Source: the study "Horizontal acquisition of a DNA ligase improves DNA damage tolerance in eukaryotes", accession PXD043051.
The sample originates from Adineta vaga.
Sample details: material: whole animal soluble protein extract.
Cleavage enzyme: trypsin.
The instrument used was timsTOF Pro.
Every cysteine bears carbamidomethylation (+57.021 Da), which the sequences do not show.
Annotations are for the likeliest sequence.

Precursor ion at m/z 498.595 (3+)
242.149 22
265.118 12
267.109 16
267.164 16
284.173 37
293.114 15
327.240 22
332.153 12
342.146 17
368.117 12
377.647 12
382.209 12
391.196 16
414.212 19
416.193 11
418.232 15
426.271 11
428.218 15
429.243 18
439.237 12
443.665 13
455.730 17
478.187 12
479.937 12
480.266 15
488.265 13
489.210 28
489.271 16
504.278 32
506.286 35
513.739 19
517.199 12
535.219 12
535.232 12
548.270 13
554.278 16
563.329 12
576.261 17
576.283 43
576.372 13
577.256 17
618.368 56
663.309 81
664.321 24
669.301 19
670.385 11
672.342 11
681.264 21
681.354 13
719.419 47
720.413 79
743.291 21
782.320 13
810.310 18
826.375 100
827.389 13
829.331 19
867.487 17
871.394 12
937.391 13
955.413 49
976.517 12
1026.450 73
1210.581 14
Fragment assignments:
242.149 internal-AVA
284.173 y2
332.153 y5++
513.739 y8++
576.283 y4
663.309 y5
826.375 y6
937.391 y7-H2O
955.413 y7
1026.450 y8
1210.581 b11
Rank 1: IAVALAEYSYEHK
Assignment confidence: 0.99
Modifications: none | Monoisotopic mass: 1492.7562 Da | Intensity explained: 32% | Bonds covered: 6 of 12 | Neutral mass: 1492.763 Da | Residues the ladder does not order: I1-L5, Y10-E11, H12-K13